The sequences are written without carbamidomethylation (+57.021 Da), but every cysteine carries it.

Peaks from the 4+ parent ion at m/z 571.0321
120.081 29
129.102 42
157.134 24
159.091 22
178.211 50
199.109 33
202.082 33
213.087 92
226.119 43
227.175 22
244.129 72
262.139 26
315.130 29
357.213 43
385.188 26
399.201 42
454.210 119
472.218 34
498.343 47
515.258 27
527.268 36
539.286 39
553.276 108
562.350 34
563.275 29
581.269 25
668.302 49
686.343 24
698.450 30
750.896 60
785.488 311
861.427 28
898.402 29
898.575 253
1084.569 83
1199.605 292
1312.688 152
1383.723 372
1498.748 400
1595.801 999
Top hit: VGEQAGGSPDALDSVRTELHDK, strong
Modified residues: none; Molecular formula: C94H153N29O37; Intensity explained: 66%; Bonds covered: 8 of 21; Source protein: Ubiquitin thioesterase (LOC113497178, A0A7E5VVT6); Position in protein: 144-165; Residues whose order the peaks leave open: V1-S8, S14-L19, D21-K22
Fragment matches:
a2	129.10
internal GGS	202.08
internal PD	213.09
y2-H2O	244.13
y2	262.14
internal GEQ	315.13
y3	399.20
b7-H2O	581.27
b8-H2O	668.30
y16-H2O^2	861.43
b10	898.40
y9	1084.57
y10	1199.61
y11	1312.69
y12	1383.72
y13	1498.75
y14	1595.80

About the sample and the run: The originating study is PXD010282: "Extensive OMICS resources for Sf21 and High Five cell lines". The study covers Spodoptera frugiperda and Trichoplusia ni. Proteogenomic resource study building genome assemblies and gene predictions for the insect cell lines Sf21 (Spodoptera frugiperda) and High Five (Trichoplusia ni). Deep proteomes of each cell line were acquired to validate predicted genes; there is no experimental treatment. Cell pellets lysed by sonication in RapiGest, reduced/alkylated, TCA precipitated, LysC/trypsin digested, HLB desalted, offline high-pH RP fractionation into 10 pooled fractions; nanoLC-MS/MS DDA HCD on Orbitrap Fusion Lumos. Conditions of this sample: strain: High Five; material: cells; extract: tryptic peptides, high pH reversed-phase prefractionated; method: MaxQuant Andromeda peak list, HCD FTMS. The proteins were cleaved with trypsin. Multiply charged fragments may be listed at their singly charged m/z, since the data were charge-deconvoluted.